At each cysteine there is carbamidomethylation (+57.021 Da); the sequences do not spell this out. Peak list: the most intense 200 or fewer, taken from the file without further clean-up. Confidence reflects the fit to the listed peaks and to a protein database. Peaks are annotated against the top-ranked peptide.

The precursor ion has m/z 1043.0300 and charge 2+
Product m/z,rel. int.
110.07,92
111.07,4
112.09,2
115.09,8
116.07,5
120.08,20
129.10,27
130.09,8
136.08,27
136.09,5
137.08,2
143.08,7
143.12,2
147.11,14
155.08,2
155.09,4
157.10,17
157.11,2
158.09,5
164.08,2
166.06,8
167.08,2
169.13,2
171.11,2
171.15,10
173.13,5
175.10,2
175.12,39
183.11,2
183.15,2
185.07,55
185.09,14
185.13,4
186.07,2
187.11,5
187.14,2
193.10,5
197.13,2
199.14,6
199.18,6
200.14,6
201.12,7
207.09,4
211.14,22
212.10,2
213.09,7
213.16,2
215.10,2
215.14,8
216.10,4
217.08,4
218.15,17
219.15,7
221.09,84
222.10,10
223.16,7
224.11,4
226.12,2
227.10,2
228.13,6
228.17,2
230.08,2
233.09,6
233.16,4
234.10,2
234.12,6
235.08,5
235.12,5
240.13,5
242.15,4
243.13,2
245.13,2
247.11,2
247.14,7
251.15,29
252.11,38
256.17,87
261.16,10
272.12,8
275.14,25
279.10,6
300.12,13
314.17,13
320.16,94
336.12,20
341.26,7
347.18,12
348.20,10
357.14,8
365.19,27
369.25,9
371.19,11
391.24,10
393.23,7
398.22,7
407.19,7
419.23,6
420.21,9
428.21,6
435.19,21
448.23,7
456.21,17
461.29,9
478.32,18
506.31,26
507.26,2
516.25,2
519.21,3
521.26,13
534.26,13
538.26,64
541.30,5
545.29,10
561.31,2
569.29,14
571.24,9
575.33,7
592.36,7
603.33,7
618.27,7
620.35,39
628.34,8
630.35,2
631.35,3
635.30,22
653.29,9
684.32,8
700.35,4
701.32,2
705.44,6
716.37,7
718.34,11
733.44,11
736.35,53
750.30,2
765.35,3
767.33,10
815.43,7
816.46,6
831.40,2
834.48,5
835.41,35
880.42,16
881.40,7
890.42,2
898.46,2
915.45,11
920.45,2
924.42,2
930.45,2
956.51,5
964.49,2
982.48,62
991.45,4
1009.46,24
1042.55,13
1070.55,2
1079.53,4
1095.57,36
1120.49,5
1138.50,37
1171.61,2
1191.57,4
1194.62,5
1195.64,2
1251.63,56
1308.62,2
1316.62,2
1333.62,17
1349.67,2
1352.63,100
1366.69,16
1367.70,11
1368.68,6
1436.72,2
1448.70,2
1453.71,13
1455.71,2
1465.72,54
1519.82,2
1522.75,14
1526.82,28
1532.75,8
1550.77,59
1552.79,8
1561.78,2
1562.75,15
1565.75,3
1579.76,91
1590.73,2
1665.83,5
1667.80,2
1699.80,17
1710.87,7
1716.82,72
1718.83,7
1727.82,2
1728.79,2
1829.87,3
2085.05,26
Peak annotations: 175.12 y1 +R | 538.26 y4 +FSE | 653.29 y5 +D | 767.33 y6 +N | 880.42 y7 +L | 1009.46 y8 +E | 1138.50 y9 +E | 1352.63 y11 +TL | 1465.72 y12 +I | 1579.76 y13 +N | 1716.82 y14 +H | 915.45 y15^2 +I | 143.08 b2 +AA | 256.17 b3 +I | 369.25 b4 +I | 506.31 b5 +H | 620.35 b6 +N | 733.44 b7 +I | 834.48 b8 +T | 603.33 b11^2 +LEE | 157.11 y1-H2O | 158.09 y1-NH3 | 750.30 y6-NH3 | 991.45 y8-H2O | 1120.49 y9-H2O | 1448.70 y12-NH3 | 1562.75 y13-NH3 | 1699.80 y14-NH3 | 115.09 a2 | 228.17 a3 | 341.26 a4 | 592.36 a6 | 705.44 a7 | 2085.05 parent | 365.19 int(IHN) | 110.07 immonium H | 112.09 immonium R-NH3 | 120.08 immonium F | 111.07 immonium H iso1
Candidates: {"AAIIHNITLEELNDFSER": "99%"}
Modified residues: none | Molecular formula: C91H145N25O31 | Monoisotopic mass: 2084.0538 Da | Precursor error: -4.0 ppm | Matched intensity: 37% | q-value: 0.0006 | Species: Spodoptera frugiperda | Observed mass: 2084.045 Da

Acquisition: Species listed for the study: Spodoptera frugiperda and Trichoplusia ni. Experimental condition: strain: Sf21; material: cells; extract: tryptic peptides, high pH reversed-phase prefractionated; method: MaxQuant Andromeda peak list, HCD FTMS. The protease here was trypsin. Multiply charged fragments may be listed at their singly charged m/z, since the data were charge-deconvoluted.